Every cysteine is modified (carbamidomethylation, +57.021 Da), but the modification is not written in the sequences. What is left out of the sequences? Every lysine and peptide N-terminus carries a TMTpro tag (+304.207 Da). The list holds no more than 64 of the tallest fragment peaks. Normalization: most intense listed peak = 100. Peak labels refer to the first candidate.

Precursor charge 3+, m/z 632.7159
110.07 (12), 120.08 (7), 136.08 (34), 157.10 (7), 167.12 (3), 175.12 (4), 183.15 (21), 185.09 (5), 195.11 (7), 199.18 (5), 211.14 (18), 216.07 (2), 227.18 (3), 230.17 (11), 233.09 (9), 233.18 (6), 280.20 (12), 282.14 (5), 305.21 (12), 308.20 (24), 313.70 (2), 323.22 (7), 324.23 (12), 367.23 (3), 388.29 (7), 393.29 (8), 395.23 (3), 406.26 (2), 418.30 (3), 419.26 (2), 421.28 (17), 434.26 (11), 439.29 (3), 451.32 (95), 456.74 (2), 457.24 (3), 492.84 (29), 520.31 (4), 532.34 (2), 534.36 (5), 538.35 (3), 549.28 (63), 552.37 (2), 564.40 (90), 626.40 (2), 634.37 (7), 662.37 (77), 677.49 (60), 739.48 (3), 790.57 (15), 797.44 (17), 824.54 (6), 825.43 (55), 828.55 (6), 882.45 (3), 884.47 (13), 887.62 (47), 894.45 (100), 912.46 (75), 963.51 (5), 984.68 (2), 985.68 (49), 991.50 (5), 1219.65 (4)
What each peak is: 451.32 = y1+; 564.40 = y2+; 677.49 = y3+; 790.57 = y4+; 887.62 = y5+; 984.68 = y6+; 492.84 = y6++; 434.26 = b1+; 549.28 = b2+; 662.37 = b3+; 825.43 = b4+; 912.46 = b5+; 1219.65 = b8+; 894.45 = b5-H2O+; 991.50 = b6-H2O+; 406.26 = a1+; 634.37 = a3+; 797.44 = a4+; 884.47 = a5+; 157.10 = int SP-CO; 167.12 = int PP-CO; 183.15 = int PI-CO; 185.09 = int SP; 195.11 = int PP; 199.18 = int II-CO; 211.14 = int PI; 227.18 = int II; 282.14 = int SPP; 308.20 = int PPI; 324.23 = int PII; 395.23 = int SPPI; 421.28 = int PPII; 534.36 = int PPIII; 136.08 = immonium Y; 305.21 = tag ion
Proposed sequence: EDLYSPPIIIK, 99%
Elemental formula: C77[13C]14H148N14[15N]4O24 | Monoisotopic mass: 1895.1265 Da | Error: -0.3 ppm | Matched intensity: 84% | From protein: Dysferlin (DYSF, A0A9F2N8G5) | Location: 1401-1411 | Species: Python bivittatus | Stretches of unproven order: none

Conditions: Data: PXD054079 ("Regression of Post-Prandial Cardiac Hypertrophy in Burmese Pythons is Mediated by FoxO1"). Sample species: Python bivittatus. Sample conditions: material: heart ventricle tissue; mixed: pooled feeding timepoints (TMT multiplex). The peptides result from digestion with trypsin. The instrument was Q Exactive HF-X. Processing: isotope clusters collapsed and converted to charge 1; other peaks left as measured.